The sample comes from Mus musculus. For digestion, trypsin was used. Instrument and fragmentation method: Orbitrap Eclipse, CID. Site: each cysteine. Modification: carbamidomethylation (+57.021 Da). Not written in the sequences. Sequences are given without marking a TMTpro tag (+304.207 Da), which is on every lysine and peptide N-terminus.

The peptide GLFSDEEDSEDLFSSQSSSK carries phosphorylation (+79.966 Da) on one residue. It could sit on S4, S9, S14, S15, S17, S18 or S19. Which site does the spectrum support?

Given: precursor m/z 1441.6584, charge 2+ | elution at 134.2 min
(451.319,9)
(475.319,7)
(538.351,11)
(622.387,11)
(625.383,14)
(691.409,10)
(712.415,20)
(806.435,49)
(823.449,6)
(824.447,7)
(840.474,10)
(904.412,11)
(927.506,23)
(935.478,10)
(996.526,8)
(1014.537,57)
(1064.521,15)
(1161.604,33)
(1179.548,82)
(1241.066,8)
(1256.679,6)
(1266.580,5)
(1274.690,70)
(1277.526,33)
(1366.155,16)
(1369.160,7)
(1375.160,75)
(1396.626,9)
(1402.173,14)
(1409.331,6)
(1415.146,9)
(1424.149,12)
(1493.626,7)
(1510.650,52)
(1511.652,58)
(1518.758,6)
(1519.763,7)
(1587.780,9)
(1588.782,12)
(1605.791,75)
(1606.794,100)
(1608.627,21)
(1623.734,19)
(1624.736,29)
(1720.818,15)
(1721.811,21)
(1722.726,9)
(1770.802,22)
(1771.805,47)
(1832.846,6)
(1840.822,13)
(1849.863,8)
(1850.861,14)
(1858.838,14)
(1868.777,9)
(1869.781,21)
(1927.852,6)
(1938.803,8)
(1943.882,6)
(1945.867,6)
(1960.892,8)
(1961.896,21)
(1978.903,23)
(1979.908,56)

Site assignment: S4 (GLFS(ph)DEEDSEDLFSSQSSSK). b8 at 1277.526, y12 at 1605.791 and y15 at 1978.903 can be explained by S4 but not by S9. Supporting ion data: y7 at 1014.537, y9 at 1274.690 and y12 at 1605.791. Fit: S4, not S14. With the modification on S4 there is a fit to y7 at 1014.537, y9 at 1274.690 and y12 at 1605.791; with it on S15 there is not.

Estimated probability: 0.99
Interpreted peaks:
451.319: y1
475.319: b2
538.351: y2
622.387: b3
625.383: y3
691.409: b4-H3PO4
712.415: y4
806.435: b5-H3PO4
823.449: y5-NH3
840.474: y5
904.412: b5
927.506: y6
935.478: b6-H3PO4
996.526: y7-H2O
1014.537: y7
1064.521: b7-H3PO4
1161.604: y8
1179.548: b8-H3PO4
1256.679: y9-H2O
1266.580: b9-H3PO4
1274.690: y9
1277.526: b8
1510.650: b11-H3PO4
1511.652: b11-H3PO4 M+1
1518.758: y11
1519.763: y11 M+1
1587.780: y12-H2O
1588.782: y12-H2O M+1
1605.791: y12
1606.794: y12 M+1
1608.627: b11
1623.734: b12-H3PO4
1624.736: b12-H3PO4 M+1
1720.818: y13
1721.811: y13 M+1
1770.802: b13-H3PO4
1832.846: y14-NH3
1849.863: y14
1850.861: y14 M+1
1868.777: b13
1960.892: y15-H2O
1978.903: y15